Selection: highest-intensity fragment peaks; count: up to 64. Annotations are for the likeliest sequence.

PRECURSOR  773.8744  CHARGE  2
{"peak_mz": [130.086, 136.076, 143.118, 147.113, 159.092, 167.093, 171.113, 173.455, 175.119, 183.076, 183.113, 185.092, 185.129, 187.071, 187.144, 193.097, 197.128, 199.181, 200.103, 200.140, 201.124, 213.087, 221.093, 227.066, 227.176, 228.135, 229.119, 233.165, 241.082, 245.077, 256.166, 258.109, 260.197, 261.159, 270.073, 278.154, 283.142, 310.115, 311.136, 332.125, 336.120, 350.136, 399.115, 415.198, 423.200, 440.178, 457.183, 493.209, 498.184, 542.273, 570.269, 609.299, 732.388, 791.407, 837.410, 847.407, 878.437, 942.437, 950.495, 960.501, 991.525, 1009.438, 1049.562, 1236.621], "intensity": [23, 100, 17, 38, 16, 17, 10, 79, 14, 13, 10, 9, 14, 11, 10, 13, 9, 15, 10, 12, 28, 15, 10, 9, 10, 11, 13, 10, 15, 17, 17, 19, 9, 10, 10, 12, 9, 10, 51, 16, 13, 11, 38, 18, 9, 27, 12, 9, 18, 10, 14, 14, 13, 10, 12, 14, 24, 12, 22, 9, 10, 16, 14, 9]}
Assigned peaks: 175.119 (y1); 609.299 (y5); 837.410 (y7); 950.495 (y8); 1049.562 (y9); 270.073 (b3); 399.115 (b4); 498.184 (b5)
Potential peptides:
1) DN[Ammonia-loss]GEVVIIDEFTGR [low]
Precursor neutral mass: 1545.734 Da

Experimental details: Organism(s): Fusobacterium nucleatum subsp. nucleatum ATCC 23726. Sample conditions: strain: ATCC 23726; material: cells; genome: NZ_CP028109.1. Peptides were generated by digestion with trypsin. For these measurements the instrument was Orbitrap Fusion and fragmentation was done by HCD.